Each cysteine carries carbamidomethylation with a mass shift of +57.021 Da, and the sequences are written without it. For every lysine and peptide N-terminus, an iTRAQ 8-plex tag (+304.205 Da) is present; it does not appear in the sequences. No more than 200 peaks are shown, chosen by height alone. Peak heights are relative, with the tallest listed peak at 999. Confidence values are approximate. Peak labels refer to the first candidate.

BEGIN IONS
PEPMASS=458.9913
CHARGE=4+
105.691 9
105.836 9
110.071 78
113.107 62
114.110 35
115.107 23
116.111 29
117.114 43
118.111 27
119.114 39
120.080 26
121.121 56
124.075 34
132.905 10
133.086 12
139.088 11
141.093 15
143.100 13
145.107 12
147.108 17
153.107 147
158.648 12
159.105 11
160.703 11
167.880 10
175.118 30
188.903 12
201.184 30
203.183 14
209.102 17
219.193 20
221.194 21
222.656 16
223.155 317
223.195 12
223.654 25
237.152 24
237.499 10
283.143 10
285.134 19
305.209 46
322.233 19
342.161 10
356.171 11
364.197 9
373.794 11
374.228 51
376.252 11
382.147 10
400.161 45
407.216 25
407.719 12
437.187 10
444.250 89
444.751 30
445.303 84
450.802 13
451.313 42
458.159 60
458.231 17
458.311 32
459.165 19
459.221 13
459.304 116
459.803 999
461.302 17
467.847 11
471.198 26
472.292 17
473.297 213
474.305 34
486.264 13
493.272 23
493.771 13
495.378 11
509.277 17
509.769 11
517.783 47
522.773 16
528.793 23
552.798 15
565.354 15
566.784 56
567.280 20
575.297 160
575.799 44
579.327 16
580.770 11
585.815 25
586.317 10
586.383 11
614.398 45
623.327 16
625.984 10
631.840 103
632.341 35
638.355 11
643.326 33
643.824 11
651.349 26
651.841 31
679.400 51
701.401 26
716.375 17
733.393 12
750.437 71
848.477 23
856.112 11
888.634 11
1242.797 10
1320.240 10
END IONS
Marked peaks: 451.31 is y1, 565.35 is y2, 679.40 is y3, 750.44 is y4, 444.25 is y5²⁺, 517.78 is y6²⁺, 575.30 is y7²⁺, 631.84 is y8²⁺, 509.28 is y6-NH3²⁺, 566.78 is y7-NH3²⁺, 623.33 is y8-NH3²⁺, 473.30 is b2-H3PO4, 586.38 is b3-H3PO4, 701.40 is b4-H3PO4, 848.48 is b5-H3PO4, 493.27 is b6-H3PO4²⁺, 528.79 is b7-H3PO4²⁺, 585.82 is b8-H3PO4²⁺, 209.10 is internal HA, 285.13 is internal FH, 356.17 is internal FHA, 400.16 is internal DFH, 437.19 is internal HANN, 471.20 is internal DFHA, 110.07 is imm H, 305.21 is tag ion, 113.11 is reporter ion, 114.11 is reporter ion, 115.11 is reporter ion, 116.11 is reporter ion, 117.11 is reporter ion, 118.11 is reporter ion, 119.11 is reporter ion, 121.12 is reporter ion, 444.75 is y5²⁺+i, 474.31 is b2-H3PO4+i, 493.77 is b6-H3PO4²⁺+i, 567.28 is y7-NH3²⁺+i, 575.80 is y7²⁺+i, 586.32 is b8-H3PO4²⁺+i, 632.34 is y8²⁺+i
Rank 1: S(ph)VLDFHANNK, probability 0.99
Mods: phosphorylation on S1 | Precursor error: -4.5 ppm | Explained intensity: 39% | Bonds covered: 8 of 9 | Stretches of unproven order: S1-V2

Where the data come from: Source species: Phaeodactylum tricornutum. Sample details: material: cells; fraction: fraction 2. For these measurements the instrument was LTQ Orbitrap Velos.